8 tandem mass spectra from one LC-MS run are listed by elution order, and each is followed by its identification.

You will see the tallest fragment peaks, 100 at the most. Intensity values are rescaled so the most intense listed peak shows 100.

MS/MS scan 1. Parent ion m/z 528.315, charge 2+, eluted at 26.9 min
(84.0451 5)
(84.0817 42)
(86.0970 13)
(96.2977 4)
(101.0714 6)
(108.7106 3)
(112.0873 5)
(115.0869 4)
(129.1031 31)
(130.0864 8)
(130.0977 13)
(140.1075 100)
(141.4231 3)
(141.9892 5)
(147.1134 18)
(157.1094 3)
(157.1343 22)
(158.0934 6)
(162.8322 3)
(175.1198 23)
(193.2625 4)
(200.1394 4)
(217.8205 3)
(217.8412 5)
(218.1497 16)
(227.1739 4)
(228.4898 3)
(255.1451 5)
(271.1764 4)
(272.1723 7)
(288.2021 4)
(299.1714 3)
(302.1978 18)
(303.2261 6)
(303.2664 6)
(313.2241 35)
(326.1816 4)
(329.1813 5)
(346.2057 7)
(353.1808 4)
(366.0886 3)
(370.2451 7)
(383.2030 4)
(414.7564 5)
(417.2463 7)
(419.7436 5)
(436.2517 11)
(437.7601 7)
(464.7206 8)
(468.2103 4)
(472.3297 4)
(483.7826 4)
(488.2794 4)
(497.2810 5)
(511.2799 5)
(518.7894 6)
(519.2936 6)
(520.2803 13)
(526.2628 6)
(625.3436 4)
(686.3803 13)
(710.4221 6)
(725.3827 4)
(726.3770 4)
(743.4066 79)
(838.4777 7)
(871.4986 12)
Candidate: K(+56.03)KGPTAAQAK 0.85 / (+56.03)-KKGPTAAQAK 0.05
The site of the modification is ambiguous.
Neutral mass: 1054.615 Da | Order taken from the database: P4-T5
Matched peaks for the leading candidate: 84.0451 = Q-NH3 immonium, 84.0817 = K-NH3 immonium, 101.0714 = Q immonium, 129.1031 = y1-H2O, 130.0864 = y1-NH3, 147.1134 = y1, 157.1343 = a1, 200.1394 = y2-H2O, 218.1497 = y2, 313.2241 = b2, 329.1813 = y3-NH3, 346.2057 = y3, 370.2451 = b3, 417.2463 = y4, 419.7436 = b8^2, 436.2517 = y9^2, 488.2794 = y5, 686.3803 = y7, 710.4221 = b7, 725.3827 = y8-H2O, 726.3770 = y8-NH3, 743.4066 = y8, 838.4777 = b8, 871.4986 = y9

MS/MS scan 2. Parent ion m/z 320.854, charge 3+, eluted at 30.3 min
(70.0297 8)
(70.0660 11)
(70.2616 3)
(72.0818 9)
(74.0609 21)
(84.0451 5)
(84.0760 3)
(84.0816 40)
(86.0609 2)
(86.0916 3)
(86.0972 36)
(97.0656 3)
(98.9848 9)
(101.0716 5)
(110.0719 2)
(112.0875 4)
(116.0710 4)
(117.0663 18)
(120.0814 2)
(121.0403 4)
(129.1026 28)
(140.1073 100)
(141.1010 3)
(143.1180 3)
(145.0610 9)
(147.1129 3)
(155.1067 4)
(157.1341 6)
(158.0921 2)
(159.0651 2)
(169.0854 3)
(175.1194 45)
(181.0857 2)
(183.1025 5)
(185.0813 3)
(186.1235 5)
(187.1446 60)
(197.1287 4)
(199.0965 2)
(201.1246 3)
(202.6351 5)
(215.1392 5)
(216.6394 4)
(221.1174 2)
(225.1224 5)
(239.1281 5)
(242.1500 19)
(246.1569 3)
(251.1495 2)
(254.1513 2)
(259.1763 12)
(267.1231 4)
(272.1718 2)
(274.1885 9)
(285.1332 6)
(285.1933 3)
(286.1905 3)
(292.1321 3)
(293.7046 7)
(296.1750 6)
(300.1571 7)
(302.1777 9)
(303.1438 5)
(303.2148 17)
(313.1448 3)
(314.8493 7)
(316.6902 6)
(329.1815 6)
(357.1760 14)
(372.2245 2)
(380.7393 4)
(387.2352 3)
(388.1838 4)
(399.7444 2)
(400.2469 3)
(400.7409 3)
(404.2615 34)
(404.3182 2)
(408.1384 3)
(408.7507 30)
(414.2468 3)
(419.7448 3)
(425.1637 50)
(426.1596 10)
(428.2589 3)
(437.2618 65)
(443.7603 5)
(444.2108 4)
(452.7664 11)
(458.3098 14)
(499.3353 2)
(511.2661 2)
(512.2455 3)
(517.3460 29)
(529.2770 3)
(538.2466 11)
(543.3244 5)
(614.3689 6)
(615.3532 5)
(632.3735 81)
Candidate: SGK(+56.03)DLTKR 0.90
Neutral mass: 959.540 Da | Order taken from the database: none
Matched peaks: 74.0609 = T immonium, 84.0816 = K-NH3 immonium, 86.0972 = L/I immonium, 112.0875 = R-NH3 immonium, 117.0663 = a2, 145.0610 = b2, 158.0921 = y1-NH3, 175.1194 = y1, 187.1446 = int LT-CO, 197.1287 = int LT-H2O, 202.6351 = y3^2, 215.1392 = int LT, 242.1500 = int GK(+56.03), 259.1763 = y4^2, 286.1905 = y2-NH3, 300.1571 = int K(+56.03)D, 303.2148 = y2, 314.8493 = precursor-H2O^3, 316.6902 = y5^2, 329.1815 = b3, 357.1760 = int GK(+56.03)D, 387.2352 = y3-NH3, 399.7444 = y6-H2O^2, 404.2615 = y3, 408.7507 = y6^2, 428.2589 = y7-H2O^2, 437.2618 = y7^2, 444.2108 = b4, 499.3353 = y4-H2O, 517.3460 = y4, 614.3689 = y5-H2O, 615.3532 = y5-NH3, 632.3735 = y5

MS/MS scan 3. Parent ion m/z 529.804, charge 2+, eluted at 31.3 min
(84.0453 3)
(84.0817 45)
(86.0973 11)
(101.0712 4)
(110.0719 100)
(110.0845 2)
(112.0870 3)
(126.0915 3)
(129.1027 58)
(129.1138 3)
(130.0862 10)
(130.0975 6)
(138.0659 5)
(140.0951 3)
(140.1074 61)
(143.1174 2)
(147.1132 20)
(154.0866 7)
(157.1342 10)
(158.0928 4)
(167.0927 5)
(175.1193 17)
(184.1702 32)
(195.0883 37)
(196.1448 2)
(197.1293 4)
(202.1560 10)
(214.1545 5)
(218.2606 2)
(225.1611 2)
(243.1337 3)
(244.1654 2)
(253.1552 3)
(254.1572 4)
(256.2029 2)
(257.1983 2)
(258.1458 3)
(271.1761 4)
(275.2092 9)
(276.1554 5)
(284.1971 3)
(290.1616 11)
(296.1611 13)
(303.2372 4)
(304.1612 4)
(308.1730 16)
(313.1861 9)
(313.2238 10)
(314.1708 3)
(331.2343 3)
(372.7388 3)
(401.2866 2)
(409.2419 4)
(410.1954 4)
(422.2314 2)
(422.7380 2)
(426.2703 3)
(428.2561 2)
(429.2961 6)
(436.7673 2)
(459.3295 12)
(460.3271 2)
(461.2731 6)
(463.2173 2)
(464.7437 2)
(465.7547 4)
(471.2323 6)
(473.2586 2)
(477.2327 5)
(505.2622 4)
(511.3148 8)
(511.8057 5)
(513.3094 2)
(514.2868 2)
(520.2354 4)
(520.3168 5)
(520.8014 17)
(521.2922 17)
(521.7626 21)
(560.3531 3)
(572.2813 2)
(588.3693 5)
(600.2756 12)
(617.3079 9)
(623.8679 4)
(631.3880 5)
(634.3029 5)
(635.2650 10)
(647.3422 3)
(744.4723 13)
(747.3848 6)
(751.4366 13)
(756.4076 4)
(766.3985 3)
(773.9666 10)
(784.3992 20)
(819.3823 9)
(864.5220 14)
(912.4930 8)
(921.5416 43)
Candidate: HGLYEK(+56.03)KK 0.90
Neutral mass: 1057.593 Da | Order taken from the database: none
Matched peaks: 84.0453 = E-H2O immonium, 84.0817 = K-NH3 immonium, 86.0973 = L/I immonium, 110.0719 = H immonium, 129.1027 = y1-H2O, 130.0862 = y1-NH3, 147.1132 = y1, 167.0927 = a2, 195.0883 = b2, 257.1983 = y2-H2O, 275.2092 = y2, 290.1616 = b3-H2O, 296.1611 = int EK(+56.03)-H2O, 308.1730 = b3, 313.2238 = int K(+56.03)K, 314.1708 = int EK(+56.03), 459.3295 = y3, 461.2731 = y7^2, 463.2173 = int GLYE, 471.2323 = b4, 477.2327 = int YEK(+56.03), 520.8014 = precursor-H2O^2, 521.2922 = precursor-NH3^2, 572.2813 = a5, 588.3693 = y4, 600.2756 = b5, 751.4366 = y5, 756.4076 = a6, 766.3985 = b6-H2O, 784.3992 = b6, 864.5220 = y6, 912.4930 = b7, 921.5416 = y7

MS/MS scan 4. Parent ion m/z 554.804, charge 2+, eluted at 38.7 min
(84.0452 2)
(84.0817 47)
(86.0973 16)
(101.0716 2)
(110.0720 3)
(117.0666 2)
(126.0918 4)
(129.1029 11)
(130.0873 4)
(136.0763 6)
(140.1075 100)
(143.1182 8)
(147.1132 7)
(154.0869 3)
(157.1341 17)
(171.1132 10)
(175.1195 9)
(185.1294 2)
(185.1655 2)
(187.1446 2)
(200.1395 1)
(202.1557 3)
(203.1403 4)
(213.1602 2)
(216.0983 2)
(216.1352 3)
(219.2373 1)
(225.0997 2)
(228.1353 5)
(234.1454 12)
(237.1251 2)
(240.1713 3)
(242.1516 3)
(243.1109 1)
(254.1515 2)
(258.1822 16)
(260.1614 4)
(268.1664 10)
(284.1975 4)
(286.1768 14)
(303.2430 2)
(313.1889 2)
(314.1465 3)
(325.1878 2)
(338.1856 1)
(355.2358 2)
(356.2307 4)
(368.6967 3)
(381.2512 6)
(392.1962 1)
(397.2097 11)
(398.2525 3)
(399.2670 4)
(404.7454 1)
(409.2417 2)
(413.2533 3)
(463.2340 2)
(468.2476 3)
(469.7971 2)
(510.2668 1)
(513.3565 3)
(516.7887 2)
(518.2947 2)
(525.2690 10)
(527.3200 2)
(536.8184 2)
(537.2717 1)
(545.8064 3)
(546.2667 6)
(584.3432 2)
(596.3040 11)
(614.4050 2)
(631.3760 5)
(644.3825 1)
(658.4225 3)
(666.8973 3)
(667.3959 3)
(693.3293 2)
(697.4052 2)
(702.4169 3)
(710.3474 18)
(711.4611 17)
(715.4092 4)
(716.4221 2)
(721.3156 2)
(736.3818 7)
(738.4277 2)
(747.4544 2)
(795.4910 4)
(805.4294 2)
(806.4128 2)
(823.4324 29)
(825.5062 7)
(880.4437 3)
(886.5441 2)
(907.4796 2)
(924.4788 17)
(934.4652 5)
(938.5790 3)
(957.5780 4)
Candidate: K(+56.03)TLNAGAYSK 0.90
Neutral mass: 1107.593 Da | Order taken from the database: none
Matched peaks: 84.0817 = K-NH3 immonium, 86.0973 = L/I immonium, 129.1029 = y1-H2O, 130.0873 = y1-NH3, 136.0763 = Y immonium, 147.1132 = y1, 157.1341 = a1, 216.1352 = y2-H2O, 234.1454 = y2, 243.1109 = int NAG, 258.1822 = a2, 268.1664 = b2-H2O, 286.1768 = b2, 314.1465 = int NAGA, 381.2512 = b3-H2O, 397.2097 = y3, 468.2476 = y4, 525.2690 = y5, 545.8064 = precursor-H2O^2, 584.3432 = b5, 596.3040 = y6, 693.3293 = y7-NH3, 710.3474 = y7, 805.4294 = y8-H2O, 806.4128 = y8-NH3, 823.4324 = y8, 924.4788 = y9

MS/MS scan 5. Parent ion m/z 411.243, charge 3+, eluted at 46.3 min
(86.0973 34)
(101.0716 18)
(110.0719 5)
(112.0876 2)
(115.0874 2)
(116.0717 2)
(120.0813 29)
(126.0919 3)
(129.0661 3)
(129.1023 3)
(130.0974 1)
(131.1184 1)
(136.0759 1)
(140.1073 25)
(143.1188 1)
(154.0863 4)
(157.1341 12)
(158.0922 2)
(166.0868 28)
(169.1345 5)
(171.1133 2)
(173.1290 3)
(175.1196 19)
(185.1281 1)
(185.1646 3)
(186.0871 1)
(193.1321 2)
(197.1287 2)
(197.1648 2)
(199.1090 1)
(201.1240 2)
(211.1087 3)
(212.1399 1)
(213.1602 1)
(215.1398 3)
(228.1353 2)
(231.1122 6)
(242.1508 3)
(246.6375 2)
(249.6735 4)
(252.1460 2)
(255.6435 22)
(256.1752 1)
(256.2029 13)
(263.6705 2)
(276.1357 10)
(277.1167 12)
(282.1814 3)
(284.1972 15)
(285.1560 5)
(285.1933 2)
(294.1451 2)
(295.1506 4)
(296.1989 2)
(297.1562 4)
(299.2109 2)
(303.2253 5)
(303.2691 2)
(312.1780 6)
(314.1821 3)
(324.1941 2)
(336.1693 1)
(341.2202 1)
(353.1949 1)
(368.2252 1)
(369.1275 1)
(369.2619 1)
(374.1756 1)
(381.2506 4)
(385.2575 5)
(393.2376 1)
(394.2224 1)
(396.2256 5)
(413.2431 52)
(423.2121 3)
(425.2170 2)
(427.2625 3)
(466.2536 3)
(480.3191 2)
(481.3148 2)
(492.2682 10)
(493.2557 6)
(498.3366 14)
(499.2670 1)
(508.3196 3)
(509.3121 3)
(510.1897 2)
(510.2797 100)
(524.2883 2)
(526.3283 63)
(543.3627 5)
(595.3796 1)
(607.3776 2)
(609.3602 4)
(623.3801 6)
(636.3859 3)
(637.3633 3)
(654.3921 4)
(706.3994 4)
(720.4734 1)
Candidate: K(+56.03)VELPVPTHR 0.85 / (+56.03)-KVELPVPTHR 0.05
The site of the modification is ambiguous.
Neutral mass: 1230.707 Da | Order taken from the database: K1-V2, P7-T8
Matched peaks for the leading candidate: 86.0973 = L/I immonium, 110.0719 = H immonium, 112.0876 = R-NH3 immonium, 157.1341 = a1, 158.0922 = y1-NH3, 169.1345 = int PV-CO, 171.1133 = int PT-CO, 175.1196 = y1, 197.1287 = int PV, 199.1090 = int PT, 246.6375 = y4-H2O^2, 255.6435 = y4^2, 256.2029 = a2, 263.6705 = b4^2, 284.1972 = b2, 295.1506 = y2-NH3, 312.1780 = y2, 336.1693 = int PTH, 413.2431 = b3, 466.2536 = y8-NH3^2, 492.2682 = y4-H2O, 493.2557 = y4-NH3, 508.3196 = b4-H2O, 510.2797 = y4, 526.3283 = b4, 595.3796 = a5, 623.3801 = b5, 706.3994 = y6

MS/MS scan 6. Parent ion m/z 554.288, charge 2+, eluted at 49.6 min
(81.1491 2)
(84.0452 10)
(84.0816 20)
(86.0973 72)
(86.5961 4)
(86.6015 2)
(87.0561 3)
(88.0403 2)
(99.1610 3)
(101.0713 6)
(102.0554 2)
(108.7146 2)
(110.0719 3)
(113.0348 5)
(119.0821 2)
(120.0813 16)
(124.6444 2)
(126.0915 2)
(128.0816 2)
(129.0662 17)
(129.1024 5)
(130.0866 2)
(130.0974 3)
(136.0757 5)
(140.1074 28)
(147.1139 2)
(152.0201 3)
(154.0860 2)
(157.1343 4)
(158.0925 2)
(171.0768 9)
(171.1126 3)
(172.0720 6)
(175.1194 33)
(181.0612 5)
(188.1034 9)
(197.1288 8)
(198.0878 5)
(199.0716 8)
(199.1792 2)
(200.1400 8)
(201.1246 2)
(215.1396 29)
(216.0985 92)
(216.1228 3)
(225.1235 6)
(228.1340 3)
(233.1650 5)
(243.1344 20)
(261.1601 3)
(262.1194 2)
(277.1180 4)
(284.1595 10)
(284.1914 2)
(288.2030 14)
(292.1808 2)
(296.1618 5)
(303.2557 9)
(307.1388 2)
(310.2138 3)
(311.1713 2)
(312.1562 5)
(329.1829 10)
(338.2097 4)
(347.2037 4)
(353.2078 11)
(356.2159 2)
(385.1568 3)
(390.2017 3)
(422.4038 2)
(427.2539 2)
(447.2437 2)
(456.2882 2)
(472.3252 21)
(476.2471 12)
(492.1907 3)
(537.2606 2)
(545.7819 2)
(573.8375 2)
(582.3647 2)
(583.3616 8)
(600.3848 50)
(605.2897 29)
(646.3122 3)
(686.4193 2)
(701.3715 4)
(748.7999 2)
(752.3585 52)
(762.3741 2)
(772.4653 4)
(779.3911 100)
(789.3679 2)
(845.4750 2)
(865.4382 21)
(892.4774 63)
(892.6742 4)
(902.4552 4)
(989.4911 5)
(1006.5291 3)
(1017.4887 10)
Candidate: ELIFEETAR 0.85 / something unlisted 0.15
Neutral mass: 1106.561 Da | Order taken from the database: E1-L2, T7-A8
Matched peaks: 84.0452 = E-H2O immonium, 86.0973 = L/I immonium, 102.0554 = a1, 120.0813 = F immonium, 158.0925 = y1-NH3, 175.1194 = y1, 215.1396 = a2, 225.1235 = b2-H2O, 243.1344 = b2, 338.2097 = b3-H2O, 347.2037 = y3, 356.2159 = b3, 390.2017 = int IFE, 476.2471 = y4, 605.2897 = y5, 752.3585 = y6, 865.4382 = y7

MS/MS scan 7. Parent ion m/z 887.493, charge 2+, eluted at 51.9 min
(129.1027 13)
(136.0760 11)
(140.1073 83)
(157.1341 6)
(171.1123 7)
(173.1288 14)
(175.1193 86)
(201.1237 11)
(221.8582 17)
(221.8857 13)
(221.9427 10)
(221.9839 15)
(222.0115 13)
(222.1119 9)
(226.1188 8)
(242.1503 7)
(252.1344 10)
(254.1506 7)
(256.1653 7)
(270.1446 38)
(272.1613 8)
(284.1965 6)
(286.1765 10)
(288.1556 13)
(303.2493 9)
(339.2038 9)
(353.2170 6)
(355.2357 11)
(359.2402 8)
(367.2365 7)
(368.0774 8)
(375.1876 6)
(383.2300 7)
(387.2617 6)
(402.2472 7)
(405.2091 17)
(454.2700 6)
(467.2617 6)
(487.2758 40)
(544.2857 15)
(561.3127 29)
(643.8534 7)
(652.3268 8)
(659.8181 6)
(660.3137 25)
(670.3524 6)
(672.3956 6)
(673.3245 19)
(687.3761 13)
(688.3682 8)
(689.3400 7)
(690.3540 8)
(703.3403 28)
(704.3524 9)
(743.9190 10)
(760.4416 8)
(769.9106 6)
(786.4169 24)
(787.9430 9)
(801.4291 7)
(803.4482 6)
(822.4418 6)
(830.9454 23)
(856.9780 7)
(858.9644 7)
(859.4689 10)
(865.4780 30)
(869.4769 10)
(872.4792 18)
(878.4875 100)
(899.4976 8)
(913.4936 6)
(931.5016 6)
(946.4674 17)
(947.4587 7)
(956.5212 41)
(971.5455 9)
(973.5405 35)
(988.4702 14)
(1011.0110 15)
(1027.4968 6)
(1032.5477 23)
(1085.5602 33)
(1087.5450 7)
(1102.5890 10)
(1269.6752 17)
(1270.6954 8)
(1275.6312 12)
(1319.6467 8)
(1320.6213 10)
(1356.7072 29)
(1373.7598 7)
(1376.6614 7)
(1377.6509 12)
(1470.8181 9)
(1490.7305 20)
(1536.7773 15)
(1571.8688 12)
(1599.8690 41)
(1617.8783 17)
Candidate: ISSLSK(+56.03)EGLIERTER 0.90
Neutral mass: 1772.971 Da | Order taken from the database: G8-L9
Matched peaks: 171.1123 = int GL, 173.1288 = a2, 175.1193 = y1, 201.1237 = b2, 254.1506 = int SK(+56.03)-H2O, 270.1446 = b3-H2O, 272.1613 = int SK(+56.03), 284.1965 = int GLI, 288.1556 = b3, 375.1876 = int SSLS, 383.2300 = b4-H2O, 405.2091 = y3, 487.2758 = y8^2, 544.2857 = y4-NH3, 561.3127 = y4, 643.8534 = y10^2, 672.3956 = b6, 673.3245 = y5-NH3, 687.3761 = y11^2, 690.3540 = y5, 743.9190 = y12^2, 786.4169 = y6-NH3, 801.4291 = b7, 803.4482 = y6, 822.4418 = y14-NH3^2, 830.9454 = y14^2, 878.4875 = precursor-H2O^2, 899.4976 = y7-NH3, 956.5212 = y8-NH3, 971.5455 = b9, 973.5405 = y8, 1085.5602 = y9-NH3, 1102.5890 = y9, 1269.6752 = y10-NH3, 1356.7072 = y11-NH3, 1373.7598 = y11, 1470.8181 = b13, 1571.8688 = a14, 1599.8690 = b14

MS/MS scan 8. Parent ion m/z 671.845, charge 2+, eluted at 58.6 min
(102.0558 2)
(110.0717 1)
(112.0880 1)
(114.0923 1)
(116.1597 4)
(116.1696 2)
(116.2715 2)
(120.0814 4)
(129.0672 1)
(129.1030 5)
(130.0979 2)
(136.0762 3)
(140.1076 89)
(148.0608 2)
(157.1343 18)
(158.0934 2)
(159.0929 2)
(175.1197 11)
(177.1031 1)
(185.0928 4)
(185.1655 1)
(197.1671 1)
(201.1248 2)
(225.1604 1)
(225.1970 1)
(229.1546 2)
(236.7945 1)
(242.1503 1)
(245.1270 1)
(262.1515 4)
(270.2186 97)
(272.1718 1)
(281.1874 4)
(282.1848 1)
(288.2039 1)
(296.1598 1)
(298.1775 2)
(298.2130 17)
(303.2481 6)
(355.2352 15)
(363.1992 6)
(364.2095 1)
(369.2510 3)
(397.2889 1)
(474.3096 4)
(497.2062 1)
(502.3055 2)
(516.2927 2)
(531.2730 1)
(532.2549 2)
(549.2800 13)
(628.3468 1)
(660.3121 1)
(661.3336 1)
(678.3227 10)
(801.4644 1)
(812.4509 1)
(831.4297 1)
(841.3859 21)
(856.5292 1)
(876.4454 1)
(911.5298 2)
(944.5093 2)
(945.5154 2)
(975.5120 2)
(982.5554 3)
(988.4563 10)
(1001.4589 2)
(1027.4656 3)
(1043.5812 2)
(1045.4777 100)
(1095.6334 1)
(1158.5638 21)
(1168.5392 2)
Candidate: K(+56.03)LGFYEWTSR 0.90
Neutral mass: 1341.675 Da | Order taken from the database: none
Matched peaks: 102.0558 = E immonium, 112.0880 = R-NH3 immonium, 120.0814 = F immonium, 136.0762 = Y immonium, 157.1343 = a1, 158.0934 = y1-NH3, 159.0929 = W immonium, 175.1197 = y1, 245.1270 = y2-NH3, 262.1515 = y2, 270.2186 = a2, 281.1874 = b2-NH3, 298.2130 = b2, 355.2352 = b3, 363.1992 = y3, 474.3096 = a4, 497.2062 = int GFYE, 502.3055 = b4, 531.2730 = y4-H2O, 532.2549 = y4-NH3, 549.2800 = y4, 660.3121 = y5-H2O, 678.3227 = y5, 841.3859 = y6, 988.4563 = y7, 1027.4656 = y8-H2O, 1045.4777 = y8, 1158.5638 = y9

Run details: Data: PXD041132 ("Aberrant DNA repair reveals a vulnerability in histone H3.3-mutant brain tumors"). The analysed material came from Homo sapiens. For digestion, trypsin was used. Recorded with HCD fragmentation (instrument: Q Exactive HF).